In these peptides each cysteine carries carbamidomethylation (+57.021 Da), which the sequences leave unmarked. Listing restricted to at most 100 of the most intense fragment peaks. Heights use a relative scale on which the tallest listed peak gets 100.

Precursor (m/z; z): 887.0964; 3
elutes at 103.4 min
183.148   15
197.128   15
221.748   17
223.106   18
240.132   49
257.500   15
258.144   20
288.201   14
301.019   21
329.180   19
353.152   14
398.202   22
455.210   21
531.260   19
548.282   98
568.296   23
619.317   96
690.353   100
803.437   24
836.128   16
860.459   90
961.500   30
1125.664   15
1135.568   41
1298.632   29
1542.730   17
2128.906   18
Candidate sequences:
* GSLANPLDEITSYYSSTGLAAPFER: 90%
Mass error: -5.2 ppm; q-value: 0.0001; Protein: Putative (Glutamate-ammonia-ligase) adenylyltransferase, subunit A (Modular protein) (NITMOv2_1289, A0A0K2GAU2); Organism: Nitrospira moscoviensis; Observed mass: 2658.267 Da; Residues the ladder does not order: G1-L3, N5-Y13, P22-R25
Fragment assignments:
b3-H2O 240.13
b3 258.14
b4 329.18
PLDE internal 455.21
y4 548.28
PLDEI internal 568.30
y5 619.32
y6 690.35
y7 803.44
y8 860.46
y9 961.50
y11 1135.57
y12 1298.63

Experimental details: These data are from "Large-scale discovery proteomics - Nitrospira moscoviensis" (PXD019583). Biological source: Nitrospira moscoviensis. Sample conditions: run type: fraction series; strain: M-1; genome: NZ_CP011801.1; material: cells; medium: NOB mineral salts medium with nitrite; setting: membrane bioreactor, steady state; extract: soluble protein fraction, high pH reversed-phase fractionated; fraction: high pH fraction 7. The digestion used trypsin. The mass spectrometer used for acquisition was Q Exactive.